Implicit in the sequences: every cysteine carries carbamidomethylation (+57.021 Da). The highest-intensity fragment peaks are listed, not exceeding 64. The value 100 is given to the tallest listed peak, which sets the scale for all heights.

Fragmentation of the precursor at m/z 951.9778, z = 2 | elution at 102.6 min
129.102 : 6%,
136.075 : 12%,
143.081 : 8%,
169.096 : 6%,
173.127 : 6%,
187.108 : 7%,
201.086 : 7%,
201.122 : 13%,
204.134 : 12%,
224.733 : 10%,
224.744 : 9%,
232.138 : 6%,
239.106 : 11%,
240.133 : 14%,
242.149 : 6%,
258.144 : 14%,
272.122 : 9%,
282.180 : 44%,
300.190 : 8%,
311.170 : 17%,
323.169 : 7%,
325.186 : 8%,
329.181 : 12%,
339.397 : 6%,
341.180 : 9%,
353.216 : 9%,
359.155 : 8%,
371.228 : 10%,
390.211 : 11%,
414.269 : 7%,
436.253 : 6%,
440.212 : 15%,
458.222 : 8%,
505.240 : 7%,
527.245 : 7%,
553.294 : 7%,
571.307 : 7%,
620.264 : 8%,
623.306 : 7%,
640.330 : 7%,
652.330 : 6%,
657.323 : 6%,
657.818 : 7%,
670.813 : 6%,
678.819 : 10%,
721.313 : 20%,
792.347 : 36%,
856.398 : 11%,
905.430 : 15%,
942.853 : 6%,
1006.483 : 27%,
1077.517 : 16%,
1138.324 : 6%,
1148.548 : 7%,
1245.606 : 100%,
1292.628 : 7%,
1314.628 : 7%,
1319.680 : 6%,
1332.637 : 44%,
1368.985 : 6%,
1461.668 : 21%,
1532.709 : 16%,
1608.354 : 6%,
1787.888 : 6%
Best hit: LSVAAESPAATIATDDWGK - confident, 99%
Molecular formula: C83H131N21O30
Error: +2.1 ppm
Intensity explained: 73%
Neutral mass: 1901.941 Da
Peak labels: 129.10: y1-18; 143.08: internal AA; 169.10: internal PA; 173.13: a2; 187.11: y2-17; 201.09: internal AE; 201.12: b2; 204.13: y2; 240.13: internal PAA; 242.15: internal VAA; 258.14: internal SVA; 272.12: internal AAE; 282.18: b3-18; 300.19: b3; 329.18: internal SVAA; 341.18: internal PAAT; 353.22: b4-18; 359.16: internal AAES; 371.23: b4; 390.21: y3; 505.24: y4; 553.29: b6-18; 571.31: b6; 620.26: y5; 623.31: y12^2; 640.33: b7-18; 657.82: y13-18^2; 721.31: y6; 792.35: y7; 905.43: y8; 1006.48: y9; 1077.52: y10; 1148.55: y11; 1245.61: y12; 1314.63: y13-18; 1332.64: y13; 1461.67: y14; 1532.71: y15

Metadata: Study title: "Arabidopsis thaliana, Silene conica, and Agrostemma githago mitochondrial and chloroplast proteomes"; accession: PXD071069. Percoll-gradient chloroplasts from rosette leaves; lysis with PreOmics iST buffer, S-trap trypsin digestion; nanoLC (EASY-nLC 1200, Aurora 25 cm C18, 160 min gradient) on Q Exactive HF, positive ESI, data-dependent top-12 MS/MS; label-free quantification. Recorded for this sample: organism: Arabidopsis thaliana; strain: Col-0; material: purified chloroplasts from rosette leaves; time: about 9 weeks after sowing; medium: potting mix, short day (10 h light); extract: PreOmics iST lysis, S-trap tryptic digest. The digesting enzyme was trypsin. The peptide ions were fragmented by HCD; the mass spectrometer was Q Exactive HF.